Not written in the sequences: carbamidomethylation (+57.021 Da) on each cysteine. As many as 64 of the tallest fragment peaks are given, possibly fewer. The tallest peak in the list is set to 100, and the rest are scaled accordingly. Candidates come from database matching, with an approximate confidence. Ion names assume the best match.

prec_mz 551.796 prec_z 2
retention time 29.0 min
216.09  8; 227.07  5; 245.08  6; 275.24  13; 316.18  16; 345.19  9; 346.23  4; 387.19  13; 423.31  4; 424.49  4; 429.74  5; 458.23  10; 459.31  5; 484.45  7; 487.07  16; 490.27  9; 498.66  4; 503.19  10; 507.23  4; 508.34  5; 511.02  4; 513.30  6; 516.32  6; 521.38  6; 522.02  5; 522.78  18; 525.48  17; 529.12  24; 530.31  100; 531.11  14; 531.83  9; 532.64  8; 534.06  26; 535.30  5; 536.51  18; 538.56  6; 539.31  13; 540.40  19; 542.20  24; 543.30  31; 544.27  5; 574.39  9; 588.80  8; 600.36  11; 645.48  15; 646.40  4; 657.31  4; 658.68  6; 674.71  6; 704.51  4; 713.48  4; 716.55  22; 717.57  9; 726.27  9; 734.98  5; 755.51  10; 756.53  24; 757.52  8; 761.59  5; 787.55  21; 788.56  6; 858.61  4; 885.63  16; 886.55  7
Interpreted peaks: 227.07 b2-H2O+; 245.08 b2+; 275.24 y2+; 316.18 b3+; 387.19 b4+; 458.23 b5+; 487.07 y10++; 574.39 y5+; 600.36 b7+; 645.48 y6+; 646.40 y6+ isotope; 713.48 b8+; 716.55 y7+; 717.57 y7+ isotope; 787.55 y8+; 788.56 y8+ isotope; 858.61 y9+
Proposed peptide: (+43.01)-SNAAAAALDKK (good)
Modified residues: carbamylation on the N-terminus; Bond coverage: 9 of 10

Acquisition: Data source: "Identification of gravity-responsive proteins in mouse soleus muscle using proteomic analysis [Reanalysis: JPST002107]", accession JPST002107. Organism(s): Mus musculus. Proteomic study of mouse soleus muscle under altered gravity (spaceflight, hypergravity and hindlimb unloading) to find gravity-responsive proteins linked to muscle and bone loss. Muscles from male C57BL/6J mice were analysed against matched controls, and soluble and insoluble protein fractions appear to have been measured separately. Recorded for this sample: strain: C57BL/6J; material: soleus muscle; treatment: hindlimb unloading. Protein cleavage by trypsin. The peptides were measured on LTQ Orbitrap Elite. Fragment masses are of low resolution, good to about 0.5 m/z.